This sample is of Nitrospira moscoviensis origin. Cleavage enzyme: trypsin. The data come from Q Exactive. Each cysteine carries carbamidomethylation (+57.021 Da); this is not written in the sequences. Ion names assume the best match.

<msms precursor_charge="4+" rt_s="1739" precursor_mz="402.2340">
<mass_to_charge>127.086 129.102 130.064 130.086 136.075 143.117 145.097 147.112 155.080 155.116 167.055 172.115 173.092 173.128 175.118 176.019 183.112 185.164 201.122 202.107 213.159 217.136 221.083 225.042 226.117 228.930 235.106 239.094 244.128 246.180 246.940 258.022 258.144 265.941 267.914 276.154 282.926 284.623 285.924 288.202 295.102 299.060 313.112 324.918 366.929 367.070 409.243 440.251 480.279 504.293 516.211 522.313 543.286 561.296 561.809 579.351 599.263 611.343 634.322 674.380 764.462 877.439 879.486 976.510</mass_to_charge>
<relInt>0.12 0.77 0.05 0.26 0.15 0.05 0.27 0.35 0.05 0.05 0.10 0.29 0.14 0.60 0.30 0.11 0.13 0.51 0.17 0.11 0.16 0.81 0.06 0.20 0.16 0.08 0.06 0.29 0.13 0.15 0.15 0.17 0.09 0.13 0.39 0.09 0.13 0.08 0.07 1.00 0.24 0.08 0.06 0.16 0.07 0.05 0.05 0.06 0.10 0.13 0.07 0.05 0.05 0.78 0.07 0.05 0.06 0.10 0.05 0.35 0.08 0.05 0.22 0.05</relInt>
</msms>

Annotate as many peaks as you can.
* 147.112 = y1
* 246.180 = y2
* 409.243 = y3
* 480.279 = y4
* 579.351 = y5
* 764.462 = y7
* 879.486 = y8
* 440.251 = y8++
* 504.293 = y9++
* 561.809 = y10++
* 611.343 = y11++
* 173.092 = b2
* 129.102 = y1-H2O
* 130.086 = y1-NH3
* 155.080 = b2-H2O
* 145.097 = a2
* 136.075 = imm(Y)

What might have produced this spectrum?
ATVIVDKN(deam)GKVAYVK (0.99)